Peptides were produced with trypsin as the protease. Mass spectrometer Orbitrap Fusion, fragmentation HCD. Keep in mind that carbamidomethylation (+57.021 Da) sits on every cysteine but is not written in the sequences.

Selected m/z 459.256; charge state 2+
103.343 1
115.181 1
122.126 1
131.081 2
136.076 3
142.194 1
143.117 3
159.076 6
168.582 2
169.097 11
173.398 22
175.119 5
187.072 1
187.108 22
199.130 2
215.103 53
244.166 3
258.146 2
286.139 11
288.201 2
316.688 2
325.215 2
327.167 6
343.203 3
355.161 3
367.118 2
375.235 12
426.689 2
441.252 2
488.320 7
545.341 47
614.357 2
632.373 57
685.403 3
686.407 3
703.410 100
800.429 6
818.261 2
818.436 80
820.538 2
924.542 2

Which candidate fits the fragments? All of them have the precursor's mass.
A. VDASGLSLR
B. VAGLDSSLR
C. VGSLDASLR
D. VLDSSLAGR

A
Ion types: b and y; matched: 11 for A, 4 for B, 4 for C and 2 for D.

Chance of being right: 99%
Peak identities:
int AS-CO: 131.08
int AS: 159.08
y1: 175.12
int DA: 187.07
a2: 187.11
b2: 215.10
a3: 258.15
b3: 286.14
y2: 288.20
y6(2+): 316.69
y7-H2O(2+): 343.20
b4-H2O: 355.16
y3: 375.24
y4: 488.32
y5: 545.34
y6-H2O: 614.36
y6: 632.37
y7-H2O: 685.40
y7: 703.41
y8-H2O: 800.43
y8: 818.44